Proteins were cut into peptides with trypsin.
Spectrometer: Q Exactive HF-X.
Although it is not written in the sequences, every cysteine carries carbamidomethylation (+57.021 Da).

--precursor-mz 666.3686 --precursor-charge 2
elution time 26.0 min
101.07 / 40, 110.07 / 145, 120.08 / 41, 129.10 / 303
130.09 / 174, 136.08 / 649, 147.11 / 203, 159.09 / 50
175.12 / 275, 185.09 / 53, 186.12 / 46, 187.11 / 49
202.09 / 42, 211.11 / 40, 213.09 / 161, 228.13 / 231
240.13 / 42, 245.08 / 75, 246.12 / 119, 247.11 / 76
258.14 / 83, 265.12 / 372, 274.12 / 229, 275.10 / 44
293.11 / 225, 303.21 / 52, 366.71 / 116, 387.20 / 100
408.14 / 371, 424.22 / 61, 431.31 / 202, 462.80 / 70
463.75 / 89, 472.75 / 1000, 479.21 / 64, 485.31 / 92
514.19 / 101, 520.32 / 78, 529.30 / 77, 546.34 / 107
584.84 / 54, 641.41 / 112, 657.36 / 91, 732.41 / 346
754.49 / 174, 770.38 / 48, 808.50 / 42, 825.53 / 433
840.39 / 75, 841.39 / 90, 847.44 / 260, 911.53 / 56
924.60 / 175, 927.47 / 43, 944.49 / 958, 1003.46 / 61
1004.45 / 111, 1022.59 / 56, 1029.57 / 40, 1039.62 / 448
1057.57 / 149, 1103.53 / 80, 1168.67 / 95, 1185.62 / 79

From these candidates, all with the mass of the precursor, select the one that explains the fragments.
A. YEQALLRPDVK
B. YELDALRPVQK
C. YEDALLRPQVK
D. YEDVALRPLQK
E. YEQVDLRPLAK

Answer: D

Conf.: high, 99%
Interpreted peaks:
- y1, 147.11
- y4, 485.31
- y5, 641.41
- y6, 754.49
- y7, 825.53
- y8, 924.60
- y8^2+, 462.80
- y9, 1039.62
- y9^2+, 520.32
- y10, 1168.67
- y10^2+, 584.84
- b2, 293.11
- b3, 408.14
- b7, 847.44
- b7^2+, 424.22
- b8, 944.49
- b8^2+, 472.75
- b9, 1057.57
- b10, 1185.62
- y1-H2O, 129.10
- y1-NH3, 130.09
- y2-NH3, 258.14
- y7-NH3, 808.50
- y9-NH3, 1022.59
- b2-H2O, 275.10
- b8-H2O^2+, 463.75
- a2, 265.12
- a9, 1029.57
- precursor-H2O^2+, 657.36
- ED internal, 245.08
- imm. Q, 101.07
- imm. Y, 136.08